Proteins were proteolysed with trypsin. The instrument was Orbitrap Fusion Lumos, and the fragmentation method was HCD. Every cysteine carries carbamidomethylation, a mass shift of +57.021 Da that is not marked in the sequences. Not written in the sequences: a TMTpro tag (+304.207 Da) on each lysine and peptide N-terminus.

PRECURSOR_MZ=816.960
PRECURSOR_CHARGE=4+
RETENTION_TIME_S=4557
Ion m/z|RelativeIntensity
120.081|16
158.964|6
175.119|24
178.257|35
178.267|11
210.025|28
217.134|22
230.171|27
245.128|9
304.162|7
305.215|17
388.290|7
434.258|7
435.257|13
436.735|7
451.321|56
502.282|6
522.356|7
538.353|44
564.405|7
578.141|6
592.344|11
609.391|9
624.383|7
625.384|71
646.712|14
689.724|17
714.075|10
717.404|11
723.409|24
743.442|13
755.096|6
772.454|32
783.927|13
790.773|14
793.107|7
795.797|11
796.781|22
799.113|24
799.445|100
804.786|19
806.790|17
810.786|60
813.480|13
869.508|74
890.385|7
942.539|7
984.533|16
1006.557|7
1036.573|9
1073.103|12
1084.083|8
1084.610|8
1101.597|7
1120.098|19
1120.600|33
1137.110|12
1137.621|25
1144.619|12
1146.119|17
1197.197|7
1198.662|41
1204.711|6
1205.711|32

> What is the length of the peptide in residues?
Residues: 17.

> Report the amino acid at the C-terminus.
Lysine, written K.

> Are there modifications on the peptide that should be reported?
No reportable modification.

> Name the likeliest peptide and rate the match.
EFKKESFEETLDPFSSK - firm, 99%

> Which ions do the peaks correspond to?
imm F 120.081
internal-PF-CO 217.134
internal-PF 245.128
whole tag 305.215
b(1) 434.258
y(5)++ 435.257
y(1) 451.321
y(2) 538.353
y(3) 625.384
b(8)+++ 646.712
b(9)+++ 689.724
b(10)+++ 723.409
y(4) 772.454
b(12)+++ 799.445
y(5) 869.508
y(6) 984.533
b(10)++ 1084.610
y(8) 1198.662

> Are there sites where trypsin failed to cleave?
Number missed: 2, directly after K3 and K4.